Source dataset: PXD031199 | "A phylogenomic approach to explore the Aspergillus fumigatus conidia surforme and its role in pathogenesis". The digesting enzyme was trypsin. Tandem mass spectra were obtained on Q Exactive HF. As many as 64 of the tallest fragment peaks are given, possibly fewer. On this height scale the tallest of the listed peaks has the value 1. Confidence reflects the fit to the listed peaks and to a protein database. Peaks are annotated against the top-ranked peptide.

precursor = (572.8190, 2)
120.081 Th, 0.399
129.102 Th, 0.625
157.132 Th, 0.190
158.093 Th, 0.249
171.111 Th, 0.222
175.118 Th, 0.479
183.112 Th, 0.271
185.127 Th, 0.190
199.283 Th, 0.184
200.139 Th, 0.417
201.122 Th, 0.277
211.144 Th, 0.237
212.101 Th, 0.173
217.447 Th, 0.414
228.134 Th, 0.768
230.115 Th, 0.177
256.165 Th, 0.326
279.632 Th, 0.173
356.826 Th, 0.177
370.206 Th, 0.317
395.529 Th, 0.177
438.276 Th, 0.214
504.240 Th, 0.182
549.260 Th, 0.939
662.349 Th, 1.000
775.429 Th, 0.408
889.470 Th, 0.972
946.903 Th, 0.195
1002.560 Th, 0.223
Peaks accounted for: int(AI-CO) 157.13, y(1)-NH3 158.09, y(1) 175.12, int(IS-H2O) 183.11, int(AI) 185.13, int(IN-CO) 200.14, int(IS) 201.12, int(IN) 228.13, b(3) 256.17, b(4) 370.21, y(5) 549.26, y(6) 662.35, y(7) 775.43, y(8) 889.47, y(9) 1002.56
Possible sequences:
- AAINIISESAR 0.99
Formula: C48H85N15O17
Monoisotopic mass: 1143.6248 Da
Mass error: -1.2 ppm
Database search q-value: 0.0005
Neutral mass: 1143.623 Da
Residues whose order the peaks leave open: S7-A10